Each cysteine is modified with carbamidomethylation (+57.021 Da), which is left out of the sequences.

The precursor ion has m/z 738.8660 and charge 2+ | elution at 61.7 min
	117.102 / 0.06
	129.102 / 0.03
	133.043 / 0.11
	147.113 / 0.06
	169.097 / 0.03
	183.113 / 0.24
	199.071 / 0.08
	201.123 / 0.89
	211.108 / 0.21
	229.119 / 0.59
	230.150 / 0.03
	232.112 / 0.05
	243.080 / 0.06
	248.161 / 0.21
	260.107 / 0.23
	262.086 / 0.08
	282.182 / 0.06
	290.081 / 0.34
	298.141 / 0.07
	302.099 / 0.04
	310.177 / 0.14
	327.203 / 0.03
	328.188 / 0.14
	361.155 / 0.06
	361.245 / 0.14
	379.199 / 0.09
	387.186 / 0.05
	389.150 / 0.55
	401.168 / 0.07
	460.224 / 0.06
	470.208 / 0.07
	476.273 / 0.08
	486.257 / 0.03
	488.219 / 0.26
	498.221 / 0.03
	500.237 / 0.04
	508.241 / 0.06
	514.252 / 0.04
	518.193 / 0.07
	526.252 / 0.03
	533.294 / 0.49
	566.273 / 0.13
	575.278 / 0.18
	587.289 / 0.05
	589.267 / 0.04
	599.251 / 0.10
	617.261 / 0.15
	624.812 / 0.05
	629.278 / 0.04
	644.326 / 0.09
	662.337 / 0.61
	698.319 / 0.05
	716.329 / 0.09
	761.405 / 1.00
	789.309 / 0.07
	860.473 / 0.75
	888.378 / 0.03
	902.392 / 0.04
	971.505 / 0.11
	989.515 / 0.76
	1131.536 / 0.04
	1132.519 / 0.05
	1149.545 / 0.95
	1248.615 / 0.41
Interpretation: EVVCEVVEGDITK [high, 99%]
Modifications: only the fixed ones
Elemental formula: C62H105N15O24S
Mass error: -0.2 ppm
Explained intensity: 89%
Precursor neutral mass: 1475.717 Da
Residues whose order the peaks leave open: E1-V2
Explained peaks:
y1-H2O+	129.102
imm(C(cam))	133.043
y1+	147.113
a2+	201.123
b2-H2O+	211.108
b2+	229.119
y2-H2O+	230.150
int VC-CO	232.112
y2+	248.161
int VC	260.107
int CE-CO	262.086
int CE	290.081
int EGD	302.099
b3-H2O+	310.177
b3+	328.188
y3+	361.245
int GDIT	387.186
int VCE	389.150
int VEGD	401.168
a4+	460.224
b4-H2O+	470.208
y4+	476.273
y9-H2O++	486.257
b4+	488.219
y5+	533.294
y10-H2O++	566.273
y10++	575.278
a5+	589.267
b5-H2O+	599.251
b5+	617.261
y11++	624.812
y6-H2O+	644.326
y6+	662.337
b6-H2O+	698.319
b6+	716.329
y7+	761.405
y8+	860.473
y9-H2O+	971.505
y9+	989.515
y10-H2O+	1131.536
y10-NH3+	1132.519
y10+	1149.545
y11+	1248.615

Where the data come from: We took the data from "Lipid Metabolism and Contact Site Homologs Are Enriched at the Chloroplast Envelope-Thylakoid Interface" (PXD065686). Sample species: Lathyrus oleraceus. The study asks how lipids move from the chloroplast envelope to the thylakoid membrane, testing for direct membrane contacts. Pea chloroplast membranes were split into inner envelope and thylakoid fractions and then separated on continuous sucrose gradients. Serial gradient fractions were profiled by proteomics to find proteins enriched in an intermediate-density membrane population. Sample details: material: chloroplast membrane fraction; extract: sucrose gradient membrane fraction, in-gel tryptic digest. Digest: trypsin. Note that the instrument was Orbitrap Eclipse.